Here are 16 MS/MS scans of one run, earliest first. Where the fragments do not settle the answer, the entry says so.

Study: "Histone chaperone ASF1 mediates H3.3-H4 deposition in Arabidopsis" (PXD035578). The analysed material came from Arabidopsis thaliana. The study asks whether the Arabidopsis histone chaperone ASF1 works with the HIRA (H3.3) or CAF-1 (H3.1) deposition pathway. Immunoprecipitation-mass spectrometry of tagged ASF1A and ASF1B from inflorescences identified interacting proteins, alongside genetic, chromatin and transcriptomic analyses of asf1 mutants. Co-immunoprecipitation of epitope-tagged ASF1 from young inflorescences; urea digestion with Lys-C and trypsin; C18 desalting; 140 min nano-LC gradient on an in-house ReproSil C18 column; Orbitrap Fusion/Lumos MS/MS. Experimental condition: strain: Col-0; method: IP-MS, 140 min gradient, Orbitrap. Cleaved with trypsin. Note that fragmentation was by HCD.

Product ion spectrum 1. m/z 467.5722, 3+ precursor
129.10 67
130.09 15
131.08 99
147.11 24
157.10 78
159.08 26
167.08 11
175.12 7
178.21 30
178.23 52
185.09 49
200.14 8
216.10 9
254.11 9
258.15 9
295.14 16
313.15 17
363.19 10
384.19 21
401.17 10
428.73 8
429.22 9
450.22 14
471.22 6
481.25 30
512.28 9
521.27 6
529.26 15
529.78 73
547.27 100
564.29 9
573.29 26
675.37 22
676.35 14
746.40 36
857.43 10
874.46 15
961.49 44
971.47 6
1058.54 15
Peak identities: y1 147.11, y3 363.19, y4 450.22, y5 547.27, y6 675.37, y7 746.40, y8 874.46, y9 961.49, y9++ 481.25, y10 1058.54, y10++ 529.78, y11++ 573.29, b2 159.08, y1-H2O 129.10, y1-NH3 130.09, y2-H2O 258.15, y5-H2O 529.26, y8-NH3 857.43, y8-H2O++ 428.73, y8-NH3++ 429.22, y11-H2O++ 564.29, a2 131.08, internal-PS-CO 157.10, internal-PS-H2O 167.08, internal-PS 185.09, internal-AK 200.14, internal-SQ 216.10, internal-PSQ-H2O 295.14, internal-PSQ 313.15, internal-PSQA 384.19, internal-PSSE 401.17, internal-PSQAK 512.28
First choice: SAPSPSQAKPSSEK
P(correct): 0.99

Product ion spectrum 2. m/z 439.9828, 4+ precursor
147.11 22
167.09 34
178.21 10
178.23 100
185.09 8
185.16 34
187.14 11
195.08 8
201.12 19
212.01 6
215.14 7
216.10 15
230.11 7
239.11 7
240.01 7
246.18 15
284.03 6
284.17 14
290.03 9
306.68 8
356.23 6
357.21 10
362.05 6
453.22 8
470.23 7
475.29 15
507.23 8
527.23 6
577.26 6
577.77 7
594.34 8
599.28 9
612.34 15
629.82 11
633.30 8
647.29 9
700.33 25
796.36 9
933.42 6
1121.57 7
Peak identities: y1 147.11, y2 246.18, y4 475.29, y5 612.34, y5++ 306.68, y9 1121.57, y10++ 629.82, y3-H2O 356.23, y3-NH3 357.21, y5-H2O 594.34, b11-NH3++ 633.30, a2 185.16
First choice: VLTNAHSVEH[+57.0215]HTQVK
P(correct): 0.30

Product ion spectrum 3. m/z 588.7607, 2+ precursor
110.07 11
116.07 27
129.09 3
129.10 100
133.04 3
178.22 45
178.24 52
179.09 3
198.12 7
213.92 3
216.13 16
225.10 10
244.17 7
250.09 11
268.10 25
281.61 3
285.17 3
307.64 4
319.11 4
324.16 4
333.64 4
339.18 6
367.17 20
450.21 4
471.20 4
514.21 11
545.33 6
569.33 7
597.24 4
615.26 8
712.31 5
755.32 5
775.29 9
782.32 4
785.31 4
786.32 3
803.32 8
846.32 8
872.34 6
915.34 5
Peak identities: y1 116.07, y2 244.17, b2 268.10, b3 367.17, b4 514.21, b5 615.26, b6 775.29, b7 846.32, b2-H2O 250.09, b4-CH4SO 450.21, b5-H2O 597.24, b7-CH4SO 782.32, b8-H2O 915.34, a3 339.18, internal-C[+57.0215]AS 319.11, Imm-H 110.07, Imm-C(cam) 133.04
First choice: [+43.0058]-SHVM[+15.9949]TC[+57.0215]ASKP
P(correct): 0.90

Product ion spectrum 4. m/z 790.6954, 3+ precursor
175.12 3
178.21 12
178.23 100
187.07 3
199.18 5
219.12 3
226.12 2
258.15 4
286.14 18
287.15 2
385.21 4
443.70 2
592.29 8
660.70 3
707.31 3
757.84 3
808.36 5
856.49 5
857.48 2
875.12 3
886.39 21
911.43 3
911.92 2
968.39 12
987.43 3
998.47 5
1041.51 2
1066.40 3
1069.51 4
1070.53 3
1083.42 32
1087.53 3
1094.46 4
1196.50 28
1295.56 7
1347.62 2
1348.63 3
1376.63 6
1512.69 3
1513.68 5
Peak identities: y1 175.12, y7 886.39, y7++ 443.70, y8 987.43, b10 1069.51, a10 1041.51
First choice: KIVENPSDEGPESTPGSYC[+57.0215]FR picked at isotope +1
P(correct): 0.60

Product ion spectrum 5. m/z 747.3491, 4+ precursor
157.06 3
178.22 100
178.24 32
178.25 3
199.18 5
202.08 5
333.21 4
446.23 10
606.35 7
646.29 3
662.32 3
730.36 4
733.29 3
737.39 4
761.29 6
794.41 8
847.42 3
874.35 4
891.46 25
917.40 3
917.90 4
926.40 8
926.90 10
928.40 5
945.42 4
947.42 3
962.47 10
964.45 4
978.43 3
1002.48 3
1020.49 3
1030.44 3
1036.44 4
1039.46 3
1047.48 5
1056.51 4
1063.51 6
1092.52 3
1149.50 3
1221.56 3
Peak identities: y3 333.21, y6 606.35, y7 737.39, y8 794.41, y9 891.46, y9++ 446.23, y10 1020.49, b2 202.08, b7 761.29, b8 874.35, b9 945.42, b17++ 926.40, b19++ 1047.48, y10-H2O 1002.48, b9-NH3 928.40, b17-H2O++ 917.40, b17-NH3++ 917.90, a7 733.29, b17++ 13C 926.90
First choice: SNDSYGHLAISETHSHDLEPGMTTASVK picked at isotope +2
P(correct): 0.90

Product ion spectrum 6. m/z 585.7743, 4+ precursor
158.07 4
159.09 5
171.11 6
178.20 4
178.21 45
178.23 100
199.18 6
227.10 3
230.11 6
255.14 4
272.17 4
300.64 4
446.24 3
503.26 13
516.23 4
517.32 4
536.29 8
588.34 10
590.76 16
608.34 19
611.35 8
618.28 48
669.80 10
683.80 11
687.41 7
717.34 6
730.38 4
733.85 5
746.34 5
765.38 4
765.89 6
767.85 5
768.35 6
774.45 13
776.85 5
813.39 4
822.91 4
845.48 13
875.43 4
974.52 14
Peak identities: y2 272.17, y4 446.24, y5 503.26, y6 618.28, y7 717.34, y9 875.43, b4 516.23, b7 813.39, b10++ 590.76, b11++ 683.80, b13++ 776.85, y2-NH3 255.14, y6-H2O++ 300.64, b13-H2O++ 767.85, b13-NH3++ 768.35, Imm-W 159.09
First choice: KEEEPSLHDDWVSAVN[+0.9840]GSSPR
P(correct): 0.99

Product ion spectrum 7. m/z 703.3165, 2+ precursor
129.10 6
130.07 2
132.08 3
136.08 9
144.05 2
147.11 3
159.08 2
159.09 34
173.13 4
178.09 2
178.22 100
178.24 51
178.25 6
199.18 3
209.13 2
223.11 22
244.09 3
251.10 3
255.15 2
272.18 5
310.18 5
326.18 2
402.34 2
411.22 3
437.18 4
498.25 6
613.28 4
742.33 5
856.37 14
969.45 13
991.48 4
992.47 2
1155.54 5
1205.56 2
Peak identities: y1 147.11, y2 310.18, y3 411.22, y4 498.25, y5 613.28, y6 742.33, y7 856.37, y8 969.45, y9 1155.54, b2 251.10, b3 437.18, y1-H2O 129.10, a2 223.11, Imm-Y 136.08, Imm-W 159.09
First choice: SYWLNEDSTYK
P(correct): 0.99

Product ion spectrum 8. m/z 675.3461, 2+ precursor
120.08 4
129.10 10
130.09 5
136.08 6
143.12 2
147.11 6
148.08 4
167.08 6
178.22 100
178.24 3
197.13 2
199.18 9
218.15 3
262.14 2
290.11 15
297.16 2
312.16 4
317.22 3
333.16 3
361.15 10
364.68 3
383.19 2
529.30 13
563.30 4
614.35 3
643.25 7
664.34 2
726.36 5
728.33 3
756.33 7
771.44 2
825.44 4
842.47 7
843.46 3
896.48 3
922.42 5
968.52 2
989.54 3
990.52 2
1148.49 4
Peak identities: y1 147.11, y2 218.15, y3 317.22, y5 529.30, y7 771.44, y8 842.47, y9 989.54, b2 290.11, b3 361.15, y1-H2O 129.10, y1-NH3 130.09, y8-NH3 825.44, a1 148.08, a3 333.16, internal-PDV 312.16, internal-PDVA 383.19, Imm-F 120.08
First choice: [+27.9949]-FNAFANKPDVAK
P(correct): 0.85

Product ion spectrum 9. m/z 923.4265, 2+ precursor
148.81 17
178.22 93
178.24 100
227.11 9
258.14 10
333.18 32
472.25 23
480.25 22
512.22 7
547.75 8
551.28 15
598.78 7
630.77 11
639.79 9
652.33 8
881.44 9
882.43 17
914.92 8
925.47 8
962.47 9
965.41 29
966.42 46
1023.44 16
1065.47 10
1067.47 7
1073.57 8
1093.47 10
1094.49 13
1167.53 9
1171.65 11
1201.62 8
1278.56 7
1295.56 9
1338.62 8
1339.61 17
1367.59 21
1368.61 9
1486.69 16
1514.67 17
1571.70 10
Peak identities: y3 333.18, y4 480.25, y5 551.28, y6 652.33, y9 881.44, b4 472.25, b8 965.41, b10 1093.47, b12 1295.56, y2-H2O 258.14, y12-H2O++ 598.78, b2-NH3 227.11, parent-NH3++ 914.92
First choice: SRIDC[+57.0215]FADGATTAFGEK
P(correct): 0.90

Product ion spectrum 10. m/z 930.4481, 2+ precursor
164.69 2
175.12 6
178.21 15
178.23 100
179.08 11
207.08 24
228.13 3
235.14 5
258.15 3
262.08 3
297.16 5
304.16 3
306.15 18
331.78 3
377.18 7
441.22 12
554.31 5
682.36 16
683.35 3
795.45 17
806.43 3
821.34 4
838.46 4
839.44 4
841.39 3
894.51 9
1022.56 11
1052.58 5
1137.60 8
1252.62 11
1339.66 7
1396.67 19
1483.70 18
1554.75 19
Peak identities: y1 175.12, y2 304.16, y3 441.22, y4 554.31, y5 682.36, y6 795.45, y7 894.51, y8 1022.56, y9 1137.60, y10 1252.62, y11 1339.66, y12 1396.67, y13 1483.70, y14 1554.75, b1 207.08, b2 306.15, b3 377.18, a1 179.08, internal-QV 228.13, internal-VAS 258.15
First choice: [+43.0058]-YVASGSDDQVIQIHER
P(correct): 0.85

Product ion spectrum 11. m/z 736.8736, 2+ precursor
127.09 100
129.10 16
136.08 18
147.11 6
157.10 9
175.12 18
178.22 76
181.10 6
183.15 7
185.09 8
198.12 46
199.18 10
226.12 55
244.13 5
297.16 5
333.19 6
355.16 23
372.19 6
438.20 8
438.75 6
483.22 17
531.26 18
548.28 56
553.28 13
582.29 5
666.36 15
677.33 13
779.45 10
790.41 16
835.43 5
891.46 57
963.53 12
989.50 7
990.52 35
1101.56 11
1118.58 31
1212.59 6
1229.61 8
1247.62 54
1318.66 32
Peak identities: none made
First choice: none found

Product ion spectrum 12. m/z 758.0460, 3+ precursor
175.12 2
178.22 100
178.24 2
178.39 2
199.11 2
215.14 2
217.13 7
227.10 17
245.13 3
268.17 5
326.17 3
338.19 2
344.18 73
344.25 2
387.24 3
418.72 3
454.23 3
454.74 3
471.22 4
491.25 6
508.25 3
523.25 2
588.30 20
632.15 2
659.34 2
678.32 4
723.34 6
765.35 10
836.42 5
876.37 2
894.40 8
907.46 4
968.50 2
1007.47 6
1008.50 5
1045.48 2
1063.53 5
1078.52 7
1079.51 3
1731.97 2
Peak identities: y1 175.12, y2 338.19, y5 678.32, y6 765.35, y7 894.40, y8 1007.47, y9 1078.52, b4 508.25, b6 723.34, b7 836.42, b7++ 418.72, b8 907.46, b8++ 454.23, y7-H2O 876.37, b10-H2O 1063.53
First choice: [+57.0215]-AHLESQLASSLALESPNEYR
P(correct): 0.55
Other candidates: AH[+57.0215]LESQLASSLALESPNEYR (confidence 0.15)

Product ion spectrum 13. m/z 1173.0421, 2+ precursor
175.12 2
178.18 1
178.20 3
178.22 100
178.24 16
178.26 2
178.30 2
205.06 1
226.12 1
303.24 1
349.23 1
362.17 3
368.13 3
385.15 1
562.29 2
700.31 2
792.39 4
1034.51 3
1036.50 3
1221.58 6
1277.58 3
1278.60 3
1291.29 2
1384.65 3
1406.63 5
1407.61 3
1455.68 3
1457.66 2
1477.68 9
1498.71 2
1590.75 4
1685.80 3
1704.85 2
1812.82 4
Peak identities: y1 175.12, y6 562.29, y8 792.39, y10 1034.51, y12 1277.58, y13 1406.63, y14 1477.68, y15 1590.75, b2 205.06, b3 368.13, y16-H2O 1685.80
First choice: M[+15.9949]GYASDLLAENEELTEGSAATR picked at isotope +1
P(correct): 0.90

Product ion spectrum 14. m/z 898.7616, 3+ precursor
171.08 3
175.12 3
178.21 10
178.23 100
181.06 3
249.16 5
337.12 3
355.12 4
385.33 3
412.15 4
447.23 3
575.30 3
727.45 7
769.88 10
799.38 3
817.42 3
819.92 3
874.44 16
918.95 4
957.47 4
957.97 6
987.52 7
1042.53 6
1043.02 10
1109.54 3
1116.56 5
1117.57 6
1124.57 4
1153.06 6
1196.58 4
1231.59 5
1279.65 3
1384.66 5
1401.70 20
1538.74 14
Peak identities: y1 175.12, y5 575.30, y7 817.42, y8 874.44, y9 987.52, y10 1116.56, y11 1231.59, y13 1401.70, y14 1538.74, y14++ 769.88, y17++ 957.47, y19++ 1042.53, y13-NH3 1384.66, internal-GLFE 447.23, y17++ 13C 957.97, y19++ 13C 1043.02, y10 13C 1117.57
First choice: ESSSGYGLFEVHGLDEIGQNTEAVR
P(correct): 0.90

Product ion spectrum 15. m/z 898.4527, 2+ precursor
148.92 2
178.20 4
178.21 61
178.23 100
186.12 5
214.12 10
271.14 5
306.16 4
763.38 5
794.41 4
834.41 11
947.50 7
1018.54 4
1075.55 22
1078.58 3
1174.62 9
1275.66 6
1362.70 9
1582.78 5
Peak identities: y6 763.38, y7 834.41, y8 947.50, y9 1018.54, y10 1075.55, y11 1174.62, y12 1275.66, y13 1362.70, y15 1582.78, b2 214.12, b3 271.14, a2 186.12
First choice: NVGYSTVGAIASEFQPR
P(correct): 0.99

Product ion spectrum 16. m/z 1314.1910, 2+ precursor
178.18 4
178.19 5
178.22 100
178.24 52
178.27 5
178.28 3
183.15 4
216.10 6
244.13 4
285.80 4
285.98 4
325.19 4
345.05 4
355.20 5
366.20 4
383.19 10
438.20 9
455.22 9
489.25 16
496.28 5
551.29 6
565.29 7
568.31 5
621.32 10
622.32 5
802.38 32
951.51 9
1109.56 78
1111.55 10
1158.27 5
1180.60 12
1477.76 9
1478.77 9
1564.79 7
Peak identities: y4 489.25, y7 802.38, y10 1109.56, y11 1180.60, y14 1477.76, y15 1564.79, b3 244.13, b5 455.22, b6 568.31, b5-NH3 438.20, b6-NH3 551.29, internal-TN 216.10, internal-NPI 325.19, internal-PVAD 383.19, internal-PPIPSE 621.32, y14 13C 1478.77
First choice: AATNPIPVADISPTVAPPIPSEPMNK
P(correct): 0.90